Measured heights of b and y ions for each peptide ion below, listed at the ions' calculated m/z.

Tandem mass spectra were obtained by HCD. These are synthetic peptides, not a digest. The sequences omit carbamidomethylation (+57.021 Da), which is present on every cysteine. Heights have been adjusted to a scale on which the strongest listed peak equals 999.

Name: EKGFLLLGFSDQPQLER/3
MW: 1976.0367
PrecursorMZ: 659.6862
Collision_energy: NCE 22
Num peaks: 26
175.119 94 y1
304.162 90 y2
321.682 471 y5++
385.711 59 y6++
401.247 41 b7++
417.246 59 y3
429.758 34 b8++
486.741 79 y8++
503.292 88 b9++
545.304 74 y4
546.808 61 b10++
560.275 118 y9++
575.319 58 b5
588.786 197 y10++
604.322 57 b11++
642.357 999 y5
645.328 311 y11++
668.351 338 b12++
688.403 237 b6
770.416 160 y6
801.487 184 b7
858.508 152 b8
885.442 152 y7
972.474 201 y8
1176.564 84 y10
1335.694 67 b12

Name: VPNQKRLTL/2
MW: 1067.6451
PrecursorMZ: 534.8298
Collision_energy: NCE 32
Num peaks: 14
132.102 14 y1
197.128 33 b2
233.150 23 y2
311.171 13 b3
379.748 13 y6++
436.769 108 y7++
469.283 31 b8++
485.296 999 y8++
502.335 54 y4
567.325 8 b5
630.430 86 y5
758.488 103 y6
872.531 242 y7
969.584 111 y8

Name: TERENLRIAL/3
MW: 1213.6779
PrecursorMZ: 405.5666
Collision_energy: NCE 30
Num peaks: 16
132.102 314 y1
203.139 81 y2
231.098 31 b2
387.199 36 b3
450.238 999 b7++
472.324 205 y4
492.801 548 y8++
506.780 317 b8++
516.241 29 b4
542.299 537 b9++
557.322 905 y9++
585.408 122 y5
630.284 125 b5
699.451 38 y6
743.368 44 b6
828.494 25 y7